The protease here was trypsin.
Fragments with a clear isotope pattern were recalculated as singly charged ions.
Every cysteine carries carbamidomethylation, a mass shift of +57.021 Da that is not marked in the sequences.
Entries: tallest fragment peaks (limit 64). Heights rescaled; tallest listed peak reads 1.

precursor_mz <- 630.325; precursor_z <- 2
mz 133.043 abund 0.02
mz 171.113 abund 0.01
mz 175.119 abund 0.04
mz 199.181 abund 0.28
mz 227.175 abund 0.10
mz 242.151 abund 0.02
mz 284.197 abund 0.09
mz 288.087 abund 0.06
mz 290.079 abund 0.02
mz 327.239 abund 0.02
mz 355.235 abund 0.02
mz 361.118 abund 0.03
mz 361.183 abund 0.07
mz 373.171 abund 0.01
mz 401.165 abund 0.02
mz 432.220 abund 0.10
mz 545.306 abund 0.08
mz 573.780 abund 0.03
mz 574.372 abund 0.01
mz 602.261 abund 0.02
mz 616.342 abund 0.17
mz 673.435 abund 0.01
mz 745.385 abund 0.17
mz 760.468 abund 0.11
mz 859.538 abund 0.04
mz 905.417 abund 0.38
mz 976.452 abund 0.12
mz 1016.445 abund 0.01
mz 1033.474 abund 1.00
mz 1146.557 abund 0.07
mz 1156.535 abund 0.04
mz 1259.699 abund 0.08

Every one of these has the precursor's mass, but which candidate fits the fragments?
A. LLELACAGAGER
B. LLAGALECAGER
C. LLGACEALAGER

C, that is, LLGACEALAGER. The number of matched b and y ions is 7 for A, 9 for B and 14 for C.

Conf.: 0.99
Fragment matches: y1 175.119 | y3 361.183 | y4 432.220 | y5 545.306 | y6 616.342 | y7 745.385 | y8 905.417 | y9 976.452 | y10 1033.474 | y11 1146.557 | y11 2+ 573.780 | b2 227.175 | b3 284.197 | b4 355.235 | y10-NH3 1016.445 | a2 199.181 | a4 327.239 | internal LG 171.113 | internal LGA 242.151 | internal CE 290.079 | internal ACE 361.118 | imm(C(cam)) 133.043